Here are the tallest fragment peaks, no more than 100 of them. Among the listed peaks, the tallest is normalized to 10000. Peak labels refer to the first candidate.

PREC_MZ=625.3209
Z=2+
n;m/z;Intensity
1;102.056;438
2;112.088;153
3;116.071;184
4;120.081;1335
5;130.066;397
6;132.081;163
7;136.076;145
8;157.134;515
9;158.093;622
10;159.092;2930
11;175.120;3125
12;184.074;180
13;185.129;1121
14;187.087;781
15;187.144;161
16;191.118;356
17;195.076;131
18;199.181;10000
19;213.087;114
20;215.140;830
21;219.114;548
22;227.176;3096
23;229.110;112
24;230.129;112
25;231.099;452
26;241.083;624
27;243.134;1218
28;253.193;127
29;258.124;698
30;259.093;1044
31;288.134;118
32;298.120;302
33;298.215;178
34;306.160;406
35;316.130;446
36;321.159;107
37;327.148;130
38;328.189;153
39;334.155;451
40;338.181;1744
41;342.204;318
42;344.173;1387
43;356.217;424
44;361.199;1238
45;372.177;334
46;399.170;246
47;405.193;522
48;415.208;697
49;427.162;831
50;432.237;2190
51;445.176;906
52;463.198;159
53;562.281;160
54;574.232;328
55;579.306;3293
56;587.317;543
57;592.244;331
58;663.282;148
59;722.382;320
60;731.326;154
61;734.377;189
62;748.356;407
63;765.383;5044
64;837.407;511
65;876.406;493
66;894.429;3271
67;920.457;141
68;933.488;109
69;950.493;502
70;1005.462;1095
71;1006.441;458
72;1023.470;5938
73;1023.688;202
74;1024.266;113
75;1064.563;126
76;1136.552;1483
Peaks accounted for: 199.181 is a_2, 1023.470 is y_7, 765.383 is y_5, 579.306 is y_4, 894.429 is y_6, 175.120 is y_1, 227.176 is b_2, 159.092 is imm(W), 432.237 is y_3, 1136.552 is y_8, 344.173 is y_2-NH3, 120.081 is imm(F), 361.199 is y_2, 243.134 is int LE, 1005.462 is y_7-H2O, 259.093 is int EE, 445.176 is int EEW, 427.162 is int EEW-H2O, 215.140 is int LE-CO, 258.124 is int AW, 415.208 is y_3-NH3, 241.083 is int EE-H2O, 158.093 is y_1-NH3, 219.114 is int FA, 405.193 is int WFA, 1006.441 is y_7-NH3, 231.099 is int EE-CO, 334.155 is int WF, 316.130 is int EW, 102.056 is imm(E), 356.217 is b_3, 748.356 is y_5-NH3, 306.160 is int WF-CO, 191.118 is int FA-CO, 372.177 is int LEE, 592.244 is int EEWF, 298.120 is int EW-H2O, 562.281 is y_4-NH3, 463.198 is int EWF, 112.088 is imm(R-NH3), 288.134 is int EW-CO, 230.129 is int AW-CO
Putative IDs:
1) LLEEWFAWR (confidence 99%)
Precursor error: -1.5 ppm; Explained intensity: 85%; Bonds covered: 8 of 8; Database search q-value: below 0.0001; Protein: Eukaryotic translation initiation factor 3 subunit B (prt-1, Q7S464); Residues whose order the peaks leave open: none

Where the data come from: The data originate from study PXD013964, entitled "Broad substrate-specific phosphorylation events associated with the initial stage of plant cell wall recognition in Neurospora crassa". Sampled organism(s): Neurospora crassa. Recorded for this sample: strain: FGSC 2489; genotype: wild type; medium: Vogel's salts, pre-grown on 2% sucrose; treatment: cellobiose; dose: 0.5%; time: 2 minute. Digest: trypsin. Instrument = Q Exactive.